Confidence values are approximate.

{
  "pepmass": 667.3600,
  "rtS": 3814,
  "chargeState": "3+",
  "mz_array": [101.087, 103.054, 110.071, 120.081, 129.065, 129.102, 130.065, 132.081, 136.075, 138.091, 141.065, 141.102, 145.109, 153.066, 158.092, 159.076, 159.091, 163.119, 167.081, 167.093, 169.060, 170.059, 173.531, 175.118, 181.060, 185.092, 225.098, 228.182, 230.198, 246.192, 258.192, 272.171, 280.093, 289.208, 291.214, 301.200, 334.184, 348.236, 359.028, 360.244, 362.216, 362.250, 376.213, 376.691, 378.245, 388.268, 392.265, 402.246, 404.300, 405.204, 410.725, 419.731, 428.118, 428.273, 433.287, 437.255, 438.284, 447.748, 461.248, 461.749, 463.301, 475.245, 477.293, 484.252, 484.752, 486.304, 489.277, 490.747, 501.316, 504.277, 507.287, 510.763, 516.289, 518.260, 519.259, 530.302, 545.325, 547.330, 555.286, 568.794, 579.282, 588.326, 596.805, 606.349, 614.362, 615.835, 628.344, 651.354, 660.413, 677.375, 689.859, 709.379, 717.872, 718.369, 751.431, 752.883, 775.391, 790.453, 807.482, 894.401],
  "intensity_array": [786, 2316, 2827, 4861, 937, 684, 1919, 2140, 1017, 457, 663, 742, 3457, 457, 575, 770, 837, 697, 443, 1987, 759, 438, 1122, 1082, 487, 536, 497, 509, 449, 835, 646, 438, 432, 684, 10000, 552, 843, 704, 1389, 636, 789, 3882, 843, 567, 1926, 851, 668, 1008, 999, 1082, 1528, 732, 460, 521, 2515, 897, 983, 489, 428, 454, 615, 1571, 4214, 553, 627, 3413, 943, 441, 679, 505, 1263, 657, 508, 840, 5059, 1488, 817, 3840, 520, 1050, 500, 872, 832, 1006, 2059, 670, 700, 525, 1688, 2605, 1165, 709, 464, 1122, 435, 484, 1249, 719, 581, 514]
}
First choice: (+144.10)-LIDAGHSEAATIAEWK(+144.10) (confident, 99%)
Precursor mass error: -1.8 ppm; Matched intensity: 34%; Bonds covered: 11 of 15; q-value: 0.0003; From protein: Spectrin beta chain, erythrocytic (SPTB, P11277); Protein's organism: Homo sapiens; Order taken from the database: I2-D3, A4-G5, A13-E14
Explained peaks: immonium H = 110.071, intact tag = 145.109, immonium W = 159.091, a(1) = 230.198, b(1) = 258.192, y(1) = 291.214, b(6)^2+ = 376.213, b(7)-H2O^2+ = 410.725, b(7)^2+ = 419.731, y(6)-H2O^2+ = 437.255, b(8)-H2O^2+ = 475.245, y(2) = 477.293, b(8)^2+ = 484.252, b(8)^2+ M+1 = 484.752, b(3) = 486.304, b(9)-H2O^2+ = 510.763, b(10)^2+ = 555.286, y(3)-H2O = 588.326, b(11)-H2O^2+ = 596.805, b(5) = 614.362, y(4) = 677.375, b(6) = 751.431, y(5) = 790.453

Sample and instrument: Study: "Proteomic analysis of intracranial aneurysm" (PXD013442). Derived from Homo sapiens. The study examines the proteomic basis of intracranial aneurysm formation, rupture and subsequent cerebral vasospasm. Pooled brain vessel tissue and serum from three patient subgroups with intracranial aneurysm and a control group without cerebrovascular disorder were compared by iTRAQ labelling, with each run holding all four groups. Sample conditions: material: brain vessel tissue; groups in itraq mix: control and three intracranial aneurysm subgroups (pooled). Digest: trypsin. Instrument: LTQ Orbitrap (fragmentation by HCD).